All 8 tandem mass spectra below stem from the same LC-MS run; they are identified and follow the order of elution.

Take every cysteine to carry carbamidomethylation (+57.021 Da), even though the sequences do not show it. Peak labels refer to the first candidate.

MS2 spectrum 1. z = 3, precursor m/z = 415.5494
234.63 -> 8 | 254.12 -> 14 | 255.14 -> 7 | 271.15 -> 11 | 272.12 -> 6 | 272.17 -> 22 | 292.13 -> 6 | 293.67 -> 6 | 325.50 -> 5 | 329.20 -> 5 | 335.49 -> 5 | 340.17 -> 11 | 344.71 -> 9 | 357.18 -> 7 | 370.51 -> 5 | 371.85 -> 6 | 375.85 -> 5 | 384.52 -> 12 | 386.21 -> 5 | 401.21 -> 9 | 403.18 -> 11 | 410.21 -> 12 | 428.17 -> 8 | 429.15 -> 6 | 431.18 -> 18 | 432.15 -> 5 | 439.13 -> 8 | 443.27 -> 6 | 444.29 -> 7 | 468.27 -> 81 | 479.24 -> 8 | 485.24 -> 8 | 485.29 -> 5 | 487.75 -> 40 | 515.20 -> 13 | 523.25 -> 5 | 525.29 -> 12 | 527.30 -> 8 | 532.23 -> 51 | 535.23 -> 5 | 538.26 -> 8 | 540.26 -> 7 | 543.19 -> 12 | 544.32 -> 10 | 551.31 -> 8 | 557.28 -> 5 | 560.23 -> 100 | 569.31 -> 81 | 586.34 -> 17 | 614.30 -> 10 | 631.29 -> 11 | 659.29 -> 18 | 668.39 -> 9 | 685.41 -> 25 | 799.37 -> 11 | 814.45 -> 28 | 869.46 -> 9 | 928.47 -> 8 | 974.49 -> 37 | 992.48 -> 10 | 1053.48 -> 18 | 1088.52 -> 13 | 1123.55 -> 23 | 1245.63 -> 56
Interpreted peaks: 272.17 y2, 485.29 y4, 586.34 y5, 293.67 y5²⁺, 685.41 y6, 814.45 y7, 974.49 y8, 487.75 y8²⁺, 271.15 b2, 431.18 b3, 560.23 b4, 659.29 b5, 255.14 y2-NH3, 468.27 y4-NH3, 569.31 y5-NH3, 668.39 y6-NH3, 479.24 y8-NH3²⁺, 557.28 y9-NH3²⁺, 254.12 b2-NH3, 543.19 b4-NH3, 1053.48 b9-NH3, 403.18 a3, 532.23 a4
Match: NRCEVTGRPR
Posterior probability: 99%

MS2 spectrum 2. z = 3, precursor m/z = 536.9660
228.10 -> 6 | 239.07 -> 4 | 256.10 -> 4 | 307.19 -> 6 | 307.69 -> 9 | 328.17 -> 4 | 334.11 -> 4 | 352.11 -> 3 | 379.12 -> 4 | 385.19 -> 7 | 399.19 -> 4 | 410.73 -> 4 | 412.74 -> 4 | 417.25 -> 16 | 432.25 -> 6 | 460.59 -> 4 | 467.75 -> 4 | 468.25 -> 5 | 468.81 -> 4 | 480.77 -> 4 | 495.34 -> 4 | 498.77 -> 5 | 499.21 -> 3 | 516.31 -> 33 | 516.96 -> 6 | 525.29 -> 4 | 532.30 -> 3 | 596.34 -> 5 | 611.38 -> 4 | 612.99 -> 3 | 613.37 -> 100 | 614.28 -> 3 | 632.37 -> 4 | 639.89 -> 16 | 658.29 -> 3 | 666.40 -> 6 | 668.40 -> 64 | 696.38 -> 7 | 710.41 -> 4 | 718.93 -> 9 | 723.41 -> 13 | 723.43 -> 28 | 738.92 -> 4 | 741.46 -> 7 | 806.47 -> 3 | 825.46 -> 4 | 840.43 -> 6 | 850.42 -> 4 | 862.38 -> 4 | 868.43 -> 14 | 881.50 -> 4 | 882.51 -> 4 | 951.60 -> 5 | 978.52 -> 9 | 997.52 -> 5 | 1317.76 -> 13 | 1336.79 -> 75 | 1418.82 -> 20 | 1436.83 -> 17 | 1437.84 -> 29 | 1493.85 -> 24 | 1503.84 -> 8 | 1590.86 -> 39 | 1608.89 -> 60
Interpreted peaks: 417.25 y3, 516.31 y4, 613.37 y5, 307.19 y5²⁺, 741.46 y6, 951.60 y8, 611.38 y10²⁺, 639.89 y11²⁺, 668.40 y12²⁺, 1436.83 y13, 718.93 y13²⁺, 1493.85 y14, 658.29 b7, 868.43 b9, 498.77 b10²⁺, 596.34 y5-NH3, 1317.76 y12-H2O, 1418.82 y13-H2O, 710.41 y13-NH3²⁺, 738.92 y14-NH3²⁺, 256.10 b3-H2O, 850.42 b9-H2O, 978.52 b10-H2O, 840.43 a9, 1608.89 prec, 1437.84 y13 iso1
Match: DGTGGNRPLKPVLER
Posterior probability: 99%

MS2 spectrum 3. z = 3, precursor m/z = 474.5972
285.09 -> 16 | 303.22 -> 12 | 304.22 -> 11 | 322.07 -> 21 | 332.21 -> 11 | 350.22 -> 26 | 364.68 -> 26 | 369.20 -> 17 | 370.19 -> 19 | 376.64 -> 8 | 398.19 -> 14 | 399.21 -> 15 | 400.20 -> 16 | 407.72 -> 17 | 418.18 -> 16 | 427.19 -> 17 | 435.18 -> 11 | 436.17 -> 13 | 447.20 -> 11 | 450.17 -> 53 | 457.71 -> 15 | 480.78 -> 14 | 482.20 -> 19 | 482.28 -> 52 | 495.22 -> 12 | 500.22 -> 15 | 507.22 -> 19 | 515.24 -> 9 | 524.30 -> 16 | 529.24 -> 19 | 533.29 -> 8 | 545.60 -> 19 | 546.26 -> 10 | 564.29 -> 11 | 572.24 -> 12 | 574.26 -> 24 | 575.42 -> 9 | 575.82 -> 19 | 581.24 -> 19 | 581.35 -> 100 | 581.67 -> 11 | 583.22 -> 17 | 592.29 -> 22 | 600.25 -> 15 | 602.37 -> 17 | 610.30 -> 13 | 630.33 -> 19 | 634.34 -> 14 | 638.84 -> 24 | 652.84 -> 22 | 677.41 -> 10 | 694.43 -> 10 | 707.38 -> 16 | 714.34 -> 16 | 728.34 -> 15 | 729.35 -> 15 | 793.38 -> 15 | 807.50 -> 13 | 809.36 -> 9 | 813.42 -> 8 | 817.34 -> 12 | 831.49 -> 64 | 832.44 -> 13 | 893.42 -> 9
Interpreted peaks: 369.20 y3, 482.28 y4, 581.35 y5, 694.43 y6, 831.49 y7, 728.34 b7, 677.41 y6-NH3, 638.84 y12-NH3²⁺, 427.19 b5-NH3, 574.26 b6-NH3, 350.22 internal-HIV
Match: KGSGNFHIVIHGR
Posterior probability: 90%

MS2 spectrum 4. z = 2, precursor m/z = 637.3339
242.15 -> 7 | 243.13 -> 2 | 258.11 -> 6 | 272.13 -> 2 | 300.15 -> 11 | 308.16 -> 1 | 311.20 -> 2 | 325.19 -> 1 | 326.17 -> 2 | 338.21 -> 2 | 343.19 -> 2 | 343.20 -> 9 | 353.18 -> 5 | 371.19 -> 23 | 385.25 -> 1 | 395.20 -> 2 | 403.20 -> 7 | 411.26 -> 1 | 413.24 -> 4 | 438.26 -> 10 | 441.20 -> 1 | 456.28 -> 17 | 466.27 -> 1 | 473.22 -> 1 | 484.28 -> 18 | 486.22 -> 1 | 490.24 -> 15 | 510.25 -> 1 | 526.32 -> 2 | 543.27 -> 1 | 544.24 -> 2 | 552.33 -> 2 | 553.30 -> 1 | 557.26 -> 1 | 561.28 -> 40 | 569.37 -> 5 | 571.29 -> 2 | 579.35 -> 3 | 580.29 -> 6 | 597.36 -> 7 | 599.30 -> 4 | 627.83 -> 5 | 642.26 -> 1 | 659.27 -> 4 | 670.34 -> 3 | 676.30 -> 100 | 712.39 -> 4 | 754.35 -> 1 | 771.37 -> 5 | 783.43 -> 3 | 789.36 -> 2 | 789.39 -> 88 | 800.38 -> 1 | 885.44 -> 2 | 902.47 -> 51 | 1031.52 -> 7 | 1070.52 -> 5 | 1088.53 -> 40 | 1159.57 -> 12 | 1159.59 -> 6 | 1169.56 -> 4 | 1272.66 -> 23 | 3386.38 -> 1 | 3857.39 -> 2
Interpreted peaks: 403.20 y3, 490.24 y4, 561.28 y5, 676.30 y6, 789.39 y7, 395.20 y7²⁺, 902.47 y8, 1031.52 y9, 1088.53 y10, 1159.57 y11, 580.29 y11²⁺, 242.15 b3, 371.19 b4, 484.28 b5, 597.36 b6, 712.39 b7, 783.43 b8, 659.27 y6-NH3, 885.44 y8-NH3, 1070.52 y10-H2O, 571.29 y11-H2O²⁺, 353.18 b4-H2O, 466.27 b5-H2O, 579.35 b6-H2O, 343.20 a4, 456.28 a5, 569.37 a6, 627.83 prec-H2O²⁺, 1272.66 prec, 258.11 internal-AGE, 300.15 internal-GEL, 413.24 internal-GELL
Match: LAGELLDASNNR with an M+1 precursor
Posterior probability: 90%

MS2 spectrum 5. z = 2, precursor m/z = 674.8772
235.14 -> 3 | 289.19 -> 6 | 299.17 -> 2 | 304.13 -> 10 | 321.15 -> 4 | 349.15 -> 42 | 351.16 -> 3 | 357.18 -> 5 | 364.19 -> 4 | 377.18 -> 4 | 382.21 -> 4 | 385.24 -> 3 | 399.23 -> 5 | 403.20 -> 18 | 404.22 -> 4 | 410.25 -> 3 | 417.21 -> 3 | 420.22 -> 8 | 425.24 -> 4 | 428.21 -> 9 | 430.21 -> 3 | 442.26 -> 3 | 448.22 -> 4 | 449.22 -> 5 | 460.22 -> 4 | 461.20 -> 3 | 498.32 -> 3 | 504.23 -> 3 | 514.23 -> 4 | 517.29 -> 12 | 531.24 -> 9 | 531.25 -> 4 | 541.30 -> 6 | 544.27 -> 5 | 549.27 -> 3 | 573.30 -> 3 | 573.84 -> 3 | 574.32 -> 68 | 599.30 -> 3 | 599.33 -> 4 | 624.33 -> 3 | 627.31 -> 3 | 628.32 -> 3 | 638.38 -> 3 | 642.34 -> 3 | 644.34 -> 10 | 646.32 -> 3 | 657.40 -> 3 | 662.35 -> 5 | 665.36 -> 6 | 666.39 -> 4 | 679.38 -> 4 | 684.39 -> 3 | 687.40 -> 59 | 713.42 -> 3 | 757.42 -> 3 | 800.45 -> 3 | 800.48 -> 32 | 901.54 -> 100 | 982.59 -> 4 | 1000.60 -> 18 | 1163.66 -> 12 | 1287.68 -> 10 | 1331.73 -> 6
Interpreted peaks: 289.19 y3, 517.29 y5, 574.32 y6, 687.40 y7, 800.48 y8, 901.54 y9, 1000.60 y10, 1163.66 y11, 349.15 b3, 448.22 b4, 549.27 b5, 662.35 b6, 442.26 y9-H2O²⁺, 982.59 y10-H2O, 430.21 b4-H2O, 531.25 b5-H2O, 644.34 b6-H2O, 757.42 b7-H2O, 420.22 a4, 357.18 internal-GLDA, 364.19 internal-YVT, 385.24 internal-TLLG, 399.23 internal-LGLD
Match: ANYVTLLGLDAAK
Posterior probability: 99%

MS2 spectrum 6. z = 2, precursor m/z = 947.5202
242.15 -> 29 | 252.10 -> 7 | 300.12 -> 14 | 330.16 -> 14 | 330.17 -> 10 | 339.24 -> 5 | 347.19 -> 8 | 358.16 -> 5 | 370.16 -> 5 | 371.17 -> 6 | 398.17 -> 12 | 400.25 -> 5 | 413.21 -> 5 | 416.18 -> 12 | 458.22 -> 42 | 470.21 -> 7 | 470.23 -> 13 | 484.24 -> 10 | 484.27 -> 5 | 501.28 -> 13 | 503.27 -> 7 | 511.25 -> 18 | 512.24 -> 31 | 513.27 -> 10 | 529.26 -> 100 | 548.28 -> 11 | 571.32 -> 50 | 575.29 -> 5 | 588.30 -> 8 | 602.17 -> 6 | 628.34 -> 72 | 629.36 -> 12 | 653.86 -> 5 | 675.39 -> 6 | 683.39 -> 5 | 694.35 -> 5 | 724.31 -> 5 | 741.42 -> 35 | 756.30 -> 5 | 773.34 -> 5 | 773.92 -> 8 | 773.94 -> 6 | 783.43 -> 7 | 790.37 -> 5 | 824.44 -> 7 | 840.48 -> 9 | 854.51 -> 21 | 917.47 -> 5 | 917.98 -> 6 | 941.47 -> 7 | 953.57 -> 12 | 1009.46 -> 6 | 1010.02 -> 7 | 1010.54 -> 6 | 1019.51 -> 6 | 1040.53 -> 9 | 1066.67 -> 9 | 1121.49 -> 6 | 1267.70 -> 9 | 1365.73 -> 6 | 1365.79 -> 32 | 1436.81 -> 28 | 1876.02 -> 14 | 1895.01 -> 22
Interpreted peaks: 571.32 y5, 628.34 y6, 741.42 y7, 854.51 y8, 953.57 y9, 1066.67 y10, 1365.79 y13, 683.39 y13²⁺, 1436.81 y14, 330.17 b3, 458.22 b4, 529.26 b5, 941.47 b9, 1040.53 b10, 773.94 y15-H2O²⁺, 511.25 b5-H2O, 512.24 b5-NH3, 242.15 internal-IQ, 300.12 internal-PSD, 413.21 internal-PSDL
Match: SEIQAPSDLVLLGGPLER
Posterior probability: 99%

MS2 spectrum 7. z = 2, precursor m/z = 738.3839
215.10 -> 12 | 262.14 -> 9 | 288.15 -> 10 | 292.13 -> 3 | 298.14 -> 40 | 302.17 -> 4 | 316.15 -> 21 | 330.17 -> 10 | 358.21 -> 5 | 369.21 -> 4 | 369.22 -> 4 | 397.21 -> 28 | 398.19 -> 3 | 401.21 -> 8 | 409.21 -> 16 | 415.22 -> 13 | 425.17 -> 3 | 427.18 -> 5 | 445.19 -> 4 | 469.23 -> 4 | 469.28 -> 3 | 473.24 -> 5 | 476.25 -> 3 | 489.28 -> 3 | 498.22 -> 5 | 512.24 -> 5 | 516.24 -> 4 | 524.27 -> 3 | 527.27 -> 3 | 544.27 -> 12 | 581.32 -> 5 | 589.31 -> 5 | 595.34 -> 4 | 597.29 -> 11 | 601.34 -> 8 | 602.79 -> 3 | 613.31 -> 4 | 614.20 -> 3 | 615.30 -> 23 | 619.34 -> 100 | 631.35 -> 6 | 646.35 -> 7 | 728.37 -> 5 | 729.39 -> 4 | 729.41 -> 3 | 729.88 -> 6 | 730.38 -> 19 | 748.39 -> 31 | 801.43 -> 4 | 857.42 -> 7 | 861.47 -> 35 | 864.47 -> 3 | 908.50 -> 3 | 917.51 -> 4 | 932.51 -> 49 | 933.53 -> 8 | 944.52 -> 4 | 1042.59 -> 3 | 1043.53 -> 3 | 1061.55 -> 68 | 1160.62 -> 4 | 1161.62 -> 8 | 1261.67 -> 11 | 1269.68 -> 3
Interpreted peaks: 262.14 y2, 409.21 y3, 619.34 y5, 748.39 y6, 861.47 y7, 932.51 y8, 1061.55 y9, 1160.62 y10, 1261.67 y11, 631.35 y11²⁺, 215.10 b2, 316.15 b3, 415.22 b4, 544.27 b5, 615.30 b6, 728.37 b7, 857.42 b8, 601.34 y5-H2O, 730.38 y6-H2O, 1043.53 y9-H2O, 298.14 b3-H2O, 397.21 b4-H2O, 597.29 b6-H2O, 288.15 a3, 729.39 prec-H2O²⁺, 729.88 prec-NH3²⁺, 330.17 internal-TVE, 358.21 internal-PLF, 473.24 internal-PLFD
Match: DVTVEALEPLFDK
Posterior probability: 99%

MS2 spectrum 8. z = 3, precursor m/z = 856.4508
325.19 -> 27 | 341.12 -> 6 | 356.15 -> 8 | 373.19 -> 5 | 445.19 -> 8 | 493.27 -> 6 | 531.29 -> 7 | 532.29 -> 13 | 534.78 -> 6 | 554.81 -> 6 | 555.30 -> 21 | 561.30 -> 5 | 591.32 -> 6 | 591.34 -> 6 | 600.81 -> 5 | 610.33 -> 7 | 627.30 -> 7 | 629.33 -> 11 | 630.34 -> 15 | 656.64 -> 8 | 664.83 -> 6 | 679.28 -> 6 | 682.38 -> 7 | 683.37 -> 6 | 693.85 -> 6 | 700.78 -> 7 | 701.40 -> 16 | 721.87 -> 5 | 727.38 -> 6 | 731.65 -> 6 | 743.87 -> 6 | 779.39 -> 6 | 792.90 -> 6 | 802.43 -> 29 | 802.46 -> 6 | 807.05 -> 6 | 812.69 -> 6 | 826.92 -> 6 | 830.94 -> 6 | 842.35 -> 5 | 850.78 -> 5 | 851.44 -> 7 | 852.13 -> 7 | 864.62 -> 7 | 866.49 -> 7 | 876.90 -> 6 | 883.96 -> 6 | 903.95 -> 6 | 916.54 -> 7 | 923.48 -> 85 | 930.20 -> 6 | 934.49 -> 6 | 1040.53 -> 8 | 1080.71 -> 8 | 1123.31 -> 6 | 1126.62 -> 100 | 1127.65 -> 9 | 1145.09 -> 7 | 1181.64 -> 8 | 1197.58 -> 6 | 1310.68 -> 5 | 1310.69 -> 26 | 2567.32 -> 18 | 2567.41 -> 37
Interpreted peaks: 531.29 y5, 701.40 y7, 802.43 y8, 1126.62 y11, 629.33 y12²⁺, 693.85 y13²⁺, 866.49 b8, 534.78 b10²⁺, 1181.64 b11, 591.32 b11²⁺, 1310.68 b12, 826.92 b15²⁺, 554.81 y11-H2O²⁺, 555.30 y11-NH3²⁺, 850.78 prec-NH3³⁺, 2567.32 prec, 325.19 internal-PNL, 445.19 internal-SDIE
Match: AEKPDVLISDIEMPNLTGIDVAAR
Posterior probability: 90%

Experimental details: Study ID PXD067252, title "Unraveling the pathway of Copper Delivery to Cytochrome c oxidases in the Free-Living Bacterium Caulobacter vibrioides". The sample under study is from Caulobacter vibrioides NA1000. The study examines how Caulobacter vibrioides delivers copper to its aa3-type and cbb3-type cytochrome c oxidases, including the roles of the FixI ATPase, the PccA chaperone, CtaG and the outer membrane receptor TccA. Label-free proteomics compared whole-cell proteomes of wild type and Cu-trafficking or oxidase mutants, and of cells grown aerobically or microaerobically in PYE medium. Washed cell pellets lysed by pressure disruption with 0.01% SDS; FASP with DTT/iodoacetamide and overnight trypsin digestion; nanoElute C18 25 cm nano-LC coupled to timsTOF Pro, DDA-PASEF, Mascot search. Experimental condition: strain: NA1000; material: whole cells. Peptides were generated by digestion with trypsin. Tandem mass spectra were obtained on timsTOF Pro.